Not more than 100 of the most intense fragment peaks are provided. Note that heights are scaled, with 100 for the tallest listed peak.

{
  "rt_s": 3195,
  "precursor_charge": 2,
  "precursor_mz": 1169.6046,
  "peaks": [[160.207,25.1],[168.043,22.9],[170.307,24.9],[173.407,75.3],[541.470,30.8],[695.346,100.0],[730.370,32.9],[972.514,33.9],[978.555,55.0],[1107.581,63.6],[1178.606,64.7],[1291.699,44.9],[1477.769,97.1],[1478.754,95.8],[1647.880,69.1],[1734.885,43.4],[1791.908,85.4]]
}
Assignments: 695.346 y6; 978.555 y9; 1107.581 y10; 1178.606 y11; 1291.699 y12; 1477.769 y14; 1647.880 y16; 1734.885 y17; 1791.908 y18; 730.370 y14-H2O^2
Suggested sequence: LGFSAAGSGLGELAEALVAFQSSR
Posterior probability: 90%
Formula: C103H164N28O34
Monoisotopic mass: 2337.1965 Da
Mass error: -0.8 ppm
From protein: N-acetylmuramoyl-L-alanine amidase CwlA (cwlA, A0A0D8FU26)
Protein positions: 27-50
Precursor neutral mass: 2337.195 Da
Residues the ladder does not order: L1-A6, G9-L10, G11-E12, A16-V18, A19-R24

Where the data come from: The sample is from Ferrimicrobium acidiphilum DSM 19497. Experimental condition: strain: DSM 19497; material: cells. The digestion used trypsin. Fragmentation was carried out by HCD, with Orbitrap Fusion as the instrument.